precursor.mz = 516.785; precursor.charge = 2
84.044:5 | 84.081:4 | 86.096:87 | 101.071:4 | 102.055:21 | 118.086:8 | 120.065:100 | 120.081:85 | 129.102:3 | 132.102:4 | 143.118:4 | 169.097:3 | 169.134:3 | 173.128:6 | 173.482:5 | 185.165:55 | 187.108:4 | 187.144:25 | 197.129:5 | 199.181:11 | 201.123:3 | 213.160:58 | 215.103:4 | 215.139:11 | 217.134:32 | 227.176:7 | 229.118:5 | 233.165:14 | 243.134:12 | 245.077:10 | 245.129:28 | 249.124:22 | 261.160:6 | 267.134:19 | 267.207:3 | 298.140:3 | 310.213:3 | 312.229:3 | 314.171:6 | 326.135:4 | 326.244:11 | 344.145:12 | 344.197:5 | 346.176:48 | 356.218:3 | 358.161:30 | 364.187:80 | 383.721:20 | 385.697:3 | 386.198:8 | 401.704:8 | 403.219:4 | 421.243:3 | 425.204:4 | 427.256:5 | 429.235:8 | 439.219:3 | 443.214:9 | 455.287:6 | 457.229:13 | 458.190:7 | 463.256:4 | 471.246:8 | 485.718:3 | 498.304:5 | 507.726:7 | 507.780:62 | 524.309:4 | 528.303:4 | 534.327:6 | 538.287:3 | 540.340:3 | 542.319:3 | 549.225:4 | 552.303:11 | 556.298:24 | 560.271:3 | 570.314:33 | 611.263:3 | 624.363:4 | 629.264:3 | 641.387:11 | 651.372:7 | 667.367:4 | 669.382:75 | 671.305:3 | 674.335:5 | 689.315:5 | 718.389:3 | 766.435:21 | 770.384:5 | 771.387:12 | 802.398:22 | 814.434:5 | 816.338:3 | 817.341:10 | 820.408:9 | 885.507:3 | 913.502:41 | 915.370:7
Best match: VLIEDVPFT [confident]
Modified residues: none
Calculated monoisotopic mass: 1031.5539 Da
Explained intensity: 77%
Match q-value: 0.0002
Peaks accounted for: 120.065 (y(1)), 267.134 (y(2)), 364.187 (y(3)), 463.256 (y(4)), 820.408 (y(7)), 213.160 (b(2)), 326.244 (b(3)), 455.287 (b(4)), 570.314 (b(5)), 669.382 (b(6)), 766.435 (b(7)), 913.502 (b(8)), 102.055 (y(1)-H2O), 249.124 (y(2)-H2O), 346.176 (y(3)-H2O), 560.271 (y(5)-H2O), 689.315 (y(6)-H2O), 802.398 (y(7)-H2O), 552.303 (b(5)-H2O), 651.372 (b(6)-H2O), 185.165 (a(2)), 542.319 (a(5)), 641.387 (a(6)), 885.507 (a(8)), 507.780 (parent-H2O++), 169.134 (int VP-CO), 187.108 (int DV-CO), 197.129 (int VP), 199.181 (int LI-CO), 215.103 (int DV), 215.139 (int IE-CO), 217.134 (int PF-CO), 227.176 (int LI), 243.134 (int IE), 245.077 (int ED), 245.129 (int PF), 326.135 (int EDV-H2O), 344.145 (int EDV), 344.197 (int VPF), 356.218 (int LIE), 358.161 (int IED), 457.229 (int IEDV), 471.246 (int LIED), 84.044 (Imm-E-H2O), 86.096 (Imm-L/I), 120.081 (Imm-F)

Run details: The origin of the sample is Homo sapiens. Recorded for this sample: run type: fraction series; strain: SK-N-MC expressing HLA-A*02:01; material: cells; health: Ewing sarcoma; treatment: interferon gamma; dose: 100 IU/mL; time: 24 h; extract: HLA class I peptides (bb7.2 immunoprecipitation); fraction: 6. The peptides under study were measured in the absence of a protease digestion step. Instrument = Orbitrap Fusion; fragmentation = HCD.